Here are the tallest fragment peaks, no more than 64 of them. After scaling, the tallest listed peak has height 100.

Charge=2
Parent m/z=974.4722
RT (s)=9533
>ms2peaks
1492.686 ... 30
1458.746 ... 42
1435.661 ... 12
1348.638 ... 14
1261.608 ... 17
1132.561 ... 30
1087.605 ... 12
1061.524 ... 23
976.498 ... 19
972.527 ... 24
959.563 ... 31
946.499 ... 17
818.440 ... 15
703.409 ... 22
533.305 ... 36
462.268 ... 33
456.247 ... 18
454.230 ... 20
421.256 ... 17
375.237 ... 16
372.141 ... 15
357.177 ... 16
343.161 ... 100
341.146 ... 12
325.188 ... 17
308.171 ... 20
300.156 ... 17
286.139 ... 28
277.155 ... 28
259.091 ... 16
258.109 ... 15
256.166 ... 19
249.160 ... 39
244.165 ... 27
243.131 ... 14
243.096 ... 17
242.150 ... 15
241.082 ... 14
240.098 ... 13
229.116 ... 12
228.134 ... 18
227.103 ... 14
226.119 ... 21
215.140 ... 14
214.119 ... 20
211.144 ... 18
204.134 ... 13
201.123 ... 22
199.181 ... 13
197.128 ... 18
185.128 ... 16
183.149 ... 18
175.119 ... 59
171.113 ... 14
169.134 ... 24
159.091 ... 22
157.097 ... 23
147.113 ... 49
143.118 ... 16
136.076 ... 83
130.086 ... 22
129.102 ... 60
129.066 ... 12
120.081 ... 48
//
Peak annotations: [(175.12, "y(1)"), (375.24, "y(3)"), (462.27, "y(4)"), (533.31, "y(5)"), (703.41, "y(7)"), (818.44, "y(8)"), (946.50, "y(9)"), (1061.52, "y(10)"), (1132.56, "y(11)"), (1261.61, "y(12)"), (1348.64, "y(13)"), (1435.66, "y(14)"), (1492.69, "y(15)"), (157.10, "b(1)"), (286.14, "b(2)"), (343.16, "b(3)"), (456.25, "b(4)"), (129.10, "a(1)"), (228.13, "internal-GLG"), (242.15, "internal-GLA"), (300.16, "internal-EGL"), (357.18, "internal-EGLG")]
Proposed sequence: [Carbamyl]-LEGLGSSEADQDGLASTVR - fairly confident
Modifications: carbamylation on the N-terminus
Chemical formula: C78H130N24O34
Theoretical neutral mass: 1946.9181 Da
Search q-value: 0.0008
Source protein: Cytoskeleton-associated protein 4 (CKAP4, Q07065)
Residues: 455-473
Neutral mass: 1946.930 Da
Order taken from the database: G13-L14, T17-V18

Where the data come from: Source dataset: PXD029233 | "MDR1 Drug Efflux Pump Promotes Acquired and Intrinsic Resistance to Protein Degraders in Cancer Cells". Source organism: Homo sapiens. Sample details: strain: SUM159; material: cancer cells; resistance: MZ1-resistant; extract: total proteome. The digest was prepared with trypsin. MS/MS fragmentation: HCD.